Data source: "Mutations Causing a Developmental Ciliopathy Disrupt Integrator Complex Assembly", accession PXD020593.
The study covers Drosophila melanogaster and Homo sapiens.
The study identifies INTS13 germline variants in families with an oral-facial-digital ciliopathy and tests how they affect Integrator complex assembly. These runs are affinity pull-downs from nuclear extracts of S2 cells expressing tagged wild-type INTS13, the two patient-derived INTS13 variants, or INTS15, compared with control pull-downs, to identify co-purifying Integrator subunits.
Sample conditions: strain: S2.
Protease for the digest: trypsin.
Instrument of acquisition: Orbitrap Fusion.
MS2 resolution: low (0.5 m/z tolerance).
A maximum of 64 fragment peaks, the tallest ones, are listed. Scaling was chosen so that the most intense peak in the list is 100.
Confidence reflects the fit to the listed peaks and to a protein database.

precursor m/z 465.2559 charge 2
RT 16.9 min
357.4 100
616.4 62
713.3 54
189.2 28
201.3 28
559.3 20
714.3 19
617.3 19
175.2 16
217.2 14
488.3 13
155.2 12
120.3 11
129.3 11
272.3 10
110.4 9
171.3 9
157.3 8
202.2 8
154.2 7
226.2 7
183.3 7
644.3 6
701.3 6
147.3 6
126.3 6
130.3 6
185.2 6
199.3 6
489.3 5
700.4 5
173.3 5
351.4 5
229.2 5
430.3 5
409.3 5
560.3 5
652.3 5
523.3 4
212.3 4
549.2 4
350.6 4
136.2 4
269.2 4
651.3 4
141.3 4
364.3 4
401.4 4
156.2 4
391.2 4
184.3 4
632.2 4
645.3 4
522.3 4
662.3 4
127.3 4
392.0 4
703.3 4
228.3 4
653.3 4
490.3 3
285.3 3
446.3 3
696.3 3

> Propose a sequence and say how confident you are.
1. SEPGASLLR - 0.99

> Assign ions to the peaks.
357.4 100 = y7²⁺
616.4 62 = y6
713.3 54 = y7
189.2 28 = a2
201.3 28 = unassigned
559.3 20 = y5
714.3 19 = y7+i
617.3 19 = y6+i
175.2 16 = y1
217.2 14 = b2
488.3 13 = y4
155.2 12 = unassigned
120.3 11 = unassigned
129.3 11 = unassigned
272.3 10 = unassigned
110.4 9 = unassigned
171.3 9 = unassigned
157.3 8 = unassigned
202.2 8 = unassigned
154.2 7 = unassigned
226.2 7 = unassigned
183.3 7 = unassigned
644.3 6 = unassigned
701.3 6 = unassigned
147.3 6 = unassigned
126.3 6 = unassigned
130.3 6 = unassigned
185.2 6 = unassigned
199.3 6 = unassigned
489.3 5 = y4+i
700.4 5 = unassigned
173.3 5 = unassigned
351.4 5 = unassigned
229.2 5 = unassigned
430.3 5 = unassigned
409.3 5 = unassigned
560.3 5 = y5+i
652.3 5 = unassigned
523.3 4 = unassigned
212.3 4 = unassigned
549.2 4 = unassigned
350.6 4 = unassigned
136.2 4 = unassigned
269.2 4 = unassigned
651.3 4 = unassigned
141.3 4 = unassigned
364.3 4 = unassigned
401.4 4 = y3
156.2 4 = unassigned
391.2 4 = unassigned
184.3 4 = unassigned
632.2 4 = unassigned
645.3 4 = unassigned
522.3 4 = unassigned
662.3 4 = unassigned
127.3 4 = unassigned
392.0 4 = unassigned
703.3 4 = unassigned
228.3 4 = unassigned
653.3 4 = unassigned
490.3 3 = unassigned
285.3 3 = unassigned
446.3 3 = unassigned
696.3 3 = unassigned